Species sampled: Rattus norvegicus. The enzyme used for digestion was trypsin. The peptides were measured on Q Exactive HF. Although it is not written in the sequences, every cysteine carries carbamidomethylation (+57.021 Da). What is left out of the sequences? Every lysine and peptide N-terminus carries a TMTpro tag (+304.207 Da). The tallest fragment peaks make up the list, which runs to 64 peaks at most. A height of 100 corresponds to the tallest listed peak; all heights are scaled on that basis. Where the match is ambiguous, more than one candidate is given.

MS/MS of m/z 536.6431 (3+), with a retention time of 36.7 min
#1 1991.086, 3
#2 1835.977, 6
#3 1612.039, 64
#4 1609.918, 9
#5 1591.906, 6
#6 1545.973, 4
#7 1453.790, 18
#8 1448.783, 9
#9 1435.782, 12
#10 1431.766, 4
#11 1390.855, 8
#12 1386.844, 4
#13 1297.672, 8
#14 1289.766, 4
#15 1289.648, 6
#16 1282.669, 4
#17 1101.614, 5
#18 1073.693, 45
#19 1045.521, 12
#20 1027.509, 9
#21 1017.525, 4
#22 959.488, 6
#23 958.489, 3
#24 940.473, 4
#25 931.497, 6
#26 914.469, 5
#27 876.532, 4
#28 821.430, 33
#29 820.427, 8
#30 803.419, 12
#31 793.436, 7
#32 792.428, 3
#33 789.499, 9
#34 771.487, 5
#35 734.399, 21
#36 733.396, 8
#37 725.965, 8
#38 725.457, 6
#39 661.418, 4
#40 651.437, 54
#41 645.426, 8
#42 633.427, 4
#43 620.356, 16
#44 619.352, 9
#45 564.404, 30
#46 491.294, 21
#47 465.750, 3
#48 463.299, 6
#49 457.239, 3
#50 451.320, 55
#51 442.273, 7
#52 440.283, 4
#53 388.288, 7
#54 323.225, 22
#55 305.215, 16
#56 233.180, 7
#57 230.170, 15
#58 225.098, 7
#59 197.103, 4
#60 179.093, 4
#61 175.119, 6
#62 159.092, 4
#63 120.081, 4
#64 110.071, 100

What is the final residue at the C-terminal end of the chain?
Residue: lysine (K).

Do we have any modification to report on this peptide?
No, there is none to report.

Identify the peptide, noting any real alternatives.
WQNSHSIK (confidence 99%)

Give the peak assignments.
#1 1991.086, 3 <?>
#2 1835.977, 6 <?>
#3 1612.039, 64 <?>
#4 1609.918, 9 <?>
#5 1591.906, 6 <?>
#6 1545.973, 4 <?>
#7 1453.790, 18 <?>
#8 1448.783, 9 <?>
#9 1435.782, 12 <?>
#10 1431.766, 4 <?>
#11 1390.855, 8 <?>
#12 1386.844, 4 <?>
#13 1297.672, 8 <?>
#14 1289.766, 4 <?>
#15 1289.648, 6 <?>
#16 1282.669, 4 <?>
#17 1101.614, 5 <?>
#18 1073.693, 45 <?>
#19 1045.521, 12 <?>
#20 1027.509, 9 <?>
#21 1017.525, 4 <?>
#22 959.488, 6 <?>
#23 958.489, 3 <?>
#24 940.473, 4 <?>
#25 931.497, 6 <?>
#26 914.469, 5 <?>
#27 876.532, 4 <?>
#28 821.430, 33 <?>
#29 820.427, 8 <b4>
#30 803.419, 12 <?>
#31 793.436, 7 <?>
#32 792.428, 3 <a4>
#33 789.499, 9 <?>
#34 771.487, 5 <?>
#35 734.399, 21 <?>
#36 733.396, 8 <b3>
#37 725.965, 8 <?>
#38 725.457, 6 <?>
#39 661.418, 4 <?>
#40 651.437, 54 <y3>
#41 645.426, 8 <?>
#42 633.427, 4 <y3-H2O>
#43 620.356, 16 <?>
#44 619.352, 9 <b2>
#45 564.404, 30 <y2>
#46 491.294, 21 <b1>
#47 465.750, 3 <?>
#48 463.299, 6 <a1>
#49 457.239, 3 <?>
#50 451.320, 55 <y1>
#51 442.273, 7 <?>
#52 440.283, 4 <?>
#53 388.288, 7 <?>
#54 323.225, 22 <?>
#55 305.215, 16 <tag ion>
#56 233.180, 7 <?>
#57 230.170, 15 <?>
#58 225.098, 7 <?>
#59 197.103, 4 <?>
#60 179.093, 4 <?>
#61 175.119, 6 <?>
#62 159.092, 4 <Imm-W>
#63 120.081, 4 <?>
#64 110.071, 100 <Imm-H>